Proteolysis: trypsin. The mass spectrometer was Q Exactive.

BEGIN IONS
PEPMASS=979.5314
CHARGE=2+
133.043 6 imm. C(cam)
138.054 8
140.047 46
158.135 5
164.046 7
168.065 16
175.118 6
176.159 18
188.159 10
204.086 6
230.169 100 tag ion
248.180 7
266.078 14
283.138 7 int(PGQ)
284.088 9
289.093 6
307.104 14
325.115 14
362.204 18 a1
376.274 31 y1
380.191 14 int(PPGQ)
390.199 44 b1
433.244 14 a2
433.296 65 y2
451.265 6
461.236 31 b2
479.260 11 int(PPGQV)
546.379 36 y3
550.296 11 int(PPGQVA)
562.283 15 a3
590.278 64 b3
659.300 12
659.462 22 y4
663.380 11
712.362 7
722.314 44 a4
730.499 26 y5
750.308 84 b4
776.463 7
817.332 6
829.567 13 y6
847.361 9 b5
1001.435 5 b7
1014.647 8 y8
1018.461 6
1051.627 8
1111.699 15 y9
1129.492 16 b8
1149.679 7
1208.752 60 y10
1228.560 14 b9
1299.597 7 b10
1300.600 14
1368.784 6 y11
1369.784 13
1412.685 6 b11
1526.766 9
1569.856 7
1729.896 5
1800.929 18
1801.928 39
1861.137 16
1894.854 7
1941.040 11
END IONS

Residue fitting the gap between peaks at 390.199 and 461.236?
Gap of 71.037 observed, consistent with residue mass 71.037 for alanine (A).

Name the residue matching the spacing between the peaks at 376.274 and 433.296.
Observed difference: 57.022. Matching residue: glycine (G). Residue mass: 57.021.

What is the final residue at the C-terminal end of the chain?
K, lysine.

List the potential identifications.
#1 [TMT6plex]-C[Carbamidomethyl]AEC[Carbamidomethyl]PPGQVALLGK[TMT6plex] | 99%

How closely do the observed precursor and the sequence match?
The calculated m/z comes out at 979.5338, for an error of -2.5 ppm.

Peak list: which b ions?
b1, b2, b3, b4, b5, b7, b8, b9, b10 and b11.